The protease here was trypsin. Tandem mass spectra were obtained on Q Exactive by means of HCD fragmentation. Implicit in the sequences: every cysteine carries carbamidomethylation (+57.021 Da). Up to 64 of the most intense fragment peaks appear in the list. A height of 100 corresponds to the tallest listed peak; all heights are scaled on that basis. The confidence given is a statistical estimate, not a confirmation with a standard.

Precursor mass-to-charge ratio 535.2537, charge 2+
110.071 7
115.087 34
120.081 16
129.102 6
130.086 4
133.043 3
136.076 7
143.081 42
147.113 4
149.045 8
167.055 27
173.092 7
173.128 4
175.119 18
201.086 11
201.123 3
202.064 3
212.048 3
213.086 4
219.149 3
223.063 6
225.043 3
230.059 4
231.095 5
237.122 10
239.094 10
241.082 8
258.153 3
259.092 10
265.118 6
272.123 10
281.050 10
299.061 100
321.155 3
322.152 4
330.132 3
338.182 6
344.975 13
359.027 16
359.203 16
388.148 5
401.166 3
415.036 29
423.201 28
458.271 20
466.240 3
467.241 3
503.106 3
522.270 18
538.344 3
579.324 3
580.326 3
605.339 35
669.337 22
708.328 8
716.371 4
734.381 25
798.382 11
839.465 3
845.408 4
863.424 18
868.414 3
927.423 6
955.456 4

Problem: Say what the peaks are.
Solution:
143.08,b2
605.34,y5-CH4SO
115.09,a2
423.20,y3
734.38,y6-CH4SO
669.34,y5
458.27,y4-CH4SO
522.27,y4
175.12,y1
863.42,y7-CH4SO
120.08,immonium F
359.20,y3-CH4SO
798.38,y6
272.12,b3
927.42,y7
322.15,y2
330.13,AEE internal
258.15,y2-CH4SO
401.17,b4

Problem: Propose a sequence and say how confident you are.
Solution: AAEEFVTM(ox)R
Est. probability: 0.99

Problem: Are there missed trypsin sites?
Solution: Zero missed sites.

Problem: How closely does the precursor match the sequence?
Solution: The calculated value is m/z 535.2528, and the resulting error is +1.7 ppm.

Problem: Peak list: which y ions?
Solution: y1, y2, y3, y4, y5, y6 and y7.

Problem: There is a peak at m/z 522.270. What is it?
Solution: The m/z 522.270 peak is y4, meaning the last 4 residues (VTMR), charge 1+.